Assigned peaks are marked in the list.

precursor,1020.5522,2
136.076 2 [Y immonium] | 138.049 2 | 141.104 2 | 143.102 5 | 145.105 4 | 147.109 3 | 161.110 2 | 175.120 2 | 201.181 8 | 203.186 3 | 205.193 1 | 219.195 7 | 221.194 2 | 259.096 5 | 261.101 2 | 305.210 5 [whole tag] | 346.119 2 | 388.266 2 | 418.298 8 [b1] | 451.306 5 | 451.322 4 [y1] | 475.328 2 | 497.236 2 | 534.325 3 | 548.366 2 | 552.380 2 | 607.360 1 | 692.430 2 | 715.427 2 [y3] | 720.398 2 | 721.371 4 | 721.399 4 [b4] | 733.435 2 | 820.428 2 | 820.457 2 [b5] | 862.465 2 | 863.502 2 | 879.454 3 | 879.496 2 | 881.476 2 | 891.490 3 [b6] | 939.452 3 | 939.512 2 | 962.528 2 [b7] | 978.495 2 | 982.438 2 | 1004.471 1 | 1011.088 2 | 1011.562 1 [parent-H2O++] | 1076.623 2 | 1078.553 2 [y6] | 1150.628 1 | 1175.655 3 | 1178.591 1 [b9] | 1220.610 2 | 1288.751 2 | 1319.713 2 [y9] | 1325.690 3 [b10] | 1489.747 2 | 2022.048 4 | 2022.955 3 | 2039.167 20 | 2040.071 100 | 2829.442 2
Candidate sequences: {"[iTRAQ8plex]-IGMDVAASEFYTK[iTRAQ8plex]": "90%"}
Mods: an iTRAQ 8-plex tag on the N-terminus and an iTRAQ 8-plex tag on K13
Elemental formula: C78[13C]14H146N20[15N]2O27S
Monoisotopic mass: 2039.0859 Da
Share of listed intensity explained: 15%
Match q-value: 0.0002
Observed mass: 2039.090 Da
Residues whose order the peaks leave open: G2-D4, S8-E9, Y11-T12

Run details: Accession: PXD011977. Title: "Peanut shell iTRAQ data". Biological source: Arachis hypogaea. Conditions of this sample: run type: fraction series; material: shell; extract: high-pH reversed-phase peptide fraction; itraq channels: mixed treatment conditions. Proteins were digested with trypsin. The peptides were measured on TripleTOF 5600.